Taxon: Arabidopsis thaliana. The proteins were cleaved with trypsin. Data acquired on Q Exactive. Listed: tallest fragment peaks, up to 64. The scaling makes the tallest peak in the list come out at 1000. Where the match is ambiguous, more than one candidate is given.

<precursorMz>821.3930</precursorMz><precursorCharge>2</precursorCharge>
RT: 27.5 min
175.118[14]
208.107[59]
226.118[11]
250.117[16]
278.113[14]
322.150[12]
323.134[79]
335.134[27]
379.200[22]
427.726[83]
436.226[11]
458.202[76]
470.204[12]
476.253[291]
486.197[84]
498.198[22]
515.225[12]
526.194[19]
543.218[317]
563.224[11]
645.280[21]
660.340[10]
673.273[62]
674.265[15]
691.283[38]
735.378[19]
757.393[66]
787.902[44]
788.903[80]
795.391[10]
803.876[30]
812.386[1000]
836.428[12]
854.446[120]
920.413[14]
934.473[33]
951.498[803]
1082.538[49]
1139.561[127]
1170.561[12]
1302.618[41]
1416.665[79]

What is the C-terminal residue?
Arginine [R].

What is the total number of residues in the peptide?
Residues: 15.

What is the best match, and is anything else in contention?
QPNYGMPPPGSQVNR
Match probability: 99%

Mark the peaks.
812.386 [precursor-H2O 2+] | 951.498 [y9] | 543.218 [b5-NH3] | 476.253 [y9 2+] | 1139.561 [y11] | 854.446 [y8] | 486.197 [b4-NH3] | 427.726 [y8 2+] | 1416.665 [y13] | 323.134 [b3-NH3] | 757.393 [y7] | 673.273 [b6-H2O] | 208.107 [b2-H2O] | 1082.538 [y10] | 1302.618 [y12] | 691.283 [b6] | 934.473 [y9-NH3] | 335.134 [internal-NYG] | 379.200 [y7 2+] | 250.117 [internal-NY-CO] | 674.265 [b6-NH3] | 278.113 [internal-NY] | 175.118 [y1] | 836.428 [y8-H2O] | 322.150 [b3-H2O] | 226.118 [b2] | 563.224 [internal-PNYGM] | 660.340 [y6]

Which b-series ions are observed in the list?
b2 and b6.

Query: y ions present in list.
y1, y6, y7, y8, y9, y10, y11, y12 and y13.

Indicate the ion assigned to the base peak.
At m/z 812.386 the ion is precursor-H2O 2+, which denotes the whole peptide after loss of water.

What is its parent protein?
A_IG002N01.4 protein (A_IG002N01.4, O04604), residues 965 to 979; it is shared, with other genes numbering 6.